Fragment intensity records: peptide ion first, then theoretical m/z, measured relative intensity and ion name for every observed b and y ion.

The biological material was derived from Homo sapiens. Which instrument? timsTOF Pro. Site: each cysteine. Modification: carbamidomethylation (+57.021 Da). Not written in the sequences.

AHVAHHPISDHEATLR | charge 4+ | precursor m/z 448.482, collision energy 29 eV
308.1717 100 b3
389.2507 47 y3
460.2878 39 y4
516.2678 73 b5
569.7962 44 y10++
589.3304 47 y5
726.3893 84 y6
752.3580 28 b14++
841.4163 18 y7
928.4483 31 y8
1041.5323 33 y9

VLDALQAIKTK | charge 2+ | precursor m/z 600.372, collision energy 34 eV
328.1867 24 b3
376.2554 25 y3
399.2238 53 b4
489.3395 41 y4
560.3766 38 y5
688.4352 35 y6
711.4036 20 b7
801.5193 33 y7
824.4876 20 b8
872.5564 31 y8
987.5833 100 y9
1100.6674 30 y10

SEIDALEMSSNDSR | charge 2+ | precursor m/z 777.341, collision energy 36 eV
262.1510 99 y2
445.1929 97 b4
491.2209 100 y4
516.2300 61 b5
578.2529 74 y5
629.3141 87 b6
665.2849 66 y6
758.3567 26 b7
796.3254 77 y7
925.3680 85 y8
1038.4520 72 y9
1109.4891 45 y10
1224.5161 49 y11
1337.6002 68 y12